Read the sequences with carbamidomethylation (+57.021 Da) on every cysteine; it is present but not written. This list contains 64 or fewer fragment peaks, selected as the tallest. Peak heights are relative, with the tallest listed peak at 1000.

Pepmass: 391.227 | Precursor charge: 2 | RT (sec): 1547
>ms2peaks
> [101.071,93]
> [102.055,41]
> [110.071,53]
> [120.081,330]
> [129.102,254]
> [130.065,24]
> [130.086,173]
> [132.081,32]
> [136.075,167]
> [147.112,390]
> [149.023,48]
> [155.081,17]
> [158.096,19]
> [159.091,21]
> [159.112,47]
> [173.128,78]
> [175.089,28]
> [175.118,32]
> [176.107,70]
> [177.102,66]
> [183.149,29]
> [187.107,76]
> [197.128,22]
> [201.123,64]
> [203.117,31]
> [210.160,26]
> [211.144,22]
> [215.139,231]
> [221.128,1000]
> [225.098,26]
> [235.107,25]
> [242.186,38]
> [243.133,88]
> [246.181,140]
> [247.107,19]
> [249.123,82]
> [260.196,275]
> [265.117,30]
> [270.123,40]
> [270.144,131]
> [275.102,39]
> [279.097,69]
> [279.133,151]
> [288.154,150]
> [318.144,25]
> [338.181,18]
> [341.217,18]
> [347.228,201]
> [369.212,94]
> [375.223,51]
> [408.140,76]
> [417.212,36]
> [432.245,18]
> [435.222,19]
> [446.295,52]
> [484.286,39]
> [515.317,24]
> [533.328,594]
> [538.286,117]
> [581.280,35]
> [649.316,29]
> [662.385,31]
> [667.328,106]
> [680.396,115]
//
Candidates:
1. TFSVTVK (very strong)
Elemental formula: C36H60N8O11
Calculated mass: 780.4382 Da
Matched intensity: 66%
Backbone bonds with an ion: 6 of 6
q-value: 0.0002
Neutral mass: 780.439 Da
Order taken from the database: none
Annotated peaks: 120.081 (imm F), 129.102 (y1-H2O), 130.086 (y1-NH3), 147.112 (y1), 159.112 (internal-SV-CO), 173.128 (internal-VT-CO), 187.107 (internal-SV), 201.123 (internal-VT), 215.139 (y4-NH3^2+), 221.128 (a2), 235.107 (internal-FS), 246.181 (y2), 249.123 (b2), 270.144 (internal-SVT-H2O), 288.154 (internal-SVT), 318.144 (b3-H2O), 347.228 (y3), 417.212 (b4-H2O), 435.222 (b4), 446.295 (y4), 515.317 (y5-H2O), 533.328 (y5), 662.385 (y6-H2O), 680.396 (y6)

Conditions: Sample species: Actinia fragacea. Cleavage enzyme: trypsin. Spectra from Q Exactive HF.